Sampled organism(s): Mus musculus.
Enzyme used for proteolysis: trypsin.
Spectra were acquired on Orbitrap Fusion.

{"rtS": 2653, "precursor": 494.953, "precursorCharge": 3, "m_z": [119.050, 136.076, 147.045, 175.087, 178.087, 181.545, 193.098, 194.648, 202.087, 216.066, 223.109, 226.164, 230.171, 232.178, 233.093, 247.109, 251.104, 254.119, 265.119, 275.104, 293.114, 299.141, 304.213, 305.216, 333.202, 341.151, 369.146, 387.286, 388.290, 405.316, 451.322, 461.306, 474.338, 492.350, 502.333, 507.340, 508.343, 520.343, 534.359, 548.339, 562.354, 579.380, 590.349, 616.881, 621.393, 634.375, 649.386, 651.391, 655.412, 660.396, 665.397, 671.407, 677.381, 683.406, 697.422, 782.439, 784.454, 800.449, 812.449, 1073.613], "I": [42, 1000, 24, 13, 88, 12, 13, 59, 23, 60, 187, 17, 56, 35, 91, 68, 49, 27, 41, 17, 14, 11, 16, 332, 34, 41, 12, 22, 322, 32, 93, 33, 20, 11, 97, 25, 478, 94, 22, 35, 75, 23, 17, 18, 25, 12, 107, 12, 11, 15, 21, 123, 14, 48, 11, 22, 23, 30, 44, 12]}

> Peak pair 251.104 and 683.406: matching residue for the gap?
The separation is 432.302, consistent with lysine (K) with a TMTpro tag at residue mass 432.302.

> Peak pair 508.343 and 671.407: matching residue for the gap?
Subtraction gives 163.064, which matches the residue mass of tyrosine (Y) (163.063).

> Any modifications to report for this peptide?
Yes. To be listed: a TMTpro tag on K3 and a TMTpro tag on K7.

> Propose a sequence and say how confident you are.
YSK(tmtpro)EYGK(tmtpro) - 99%

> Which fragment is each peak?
[(136.076, "imm Y"), (223.109, "a2"), (226.164, "y1^2"), (233.093, "b2-H2O"), (251.104, "b2"), (265.119, "internal EY-CO"), (275.104, "internal EY-H2O"), (293.114, "internal EY"), (305.216, "whole tag"), (333.202, "b3-H2O^2"), (451.322, "y1"), (492.350, "internal SK(tmtpro)-CO"), (502.333, "internal SK(tmtpro)-H2O"), (508.343, "y2"), (520.343, "internal SK(tmtpro)"), (534.359, "internal K(tmtpro)E-CO"), (562.354, "internal K(tmtpro)E"), (616.881, "y5^2"), (649.386, "internal SK(tmtpro)E"), (651.391, "y6-H2O^2"), (655.412, "a3"), (660.396, "y6^2"), (665.397, "b3-H2O"), (671.407, "y3"), (683.406, "b3"), (782.439, "y4-H2O"), (784.454, "a4"), (800.449, "y4"), (812.449, "b4")]

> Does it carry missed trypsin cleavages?
1 (after K3).

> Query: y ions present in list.
y1, y2, y3, y4, y5 and y6.

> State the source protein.
IST1 homolog (Ist1, Q9CX00), residues 128 to 134.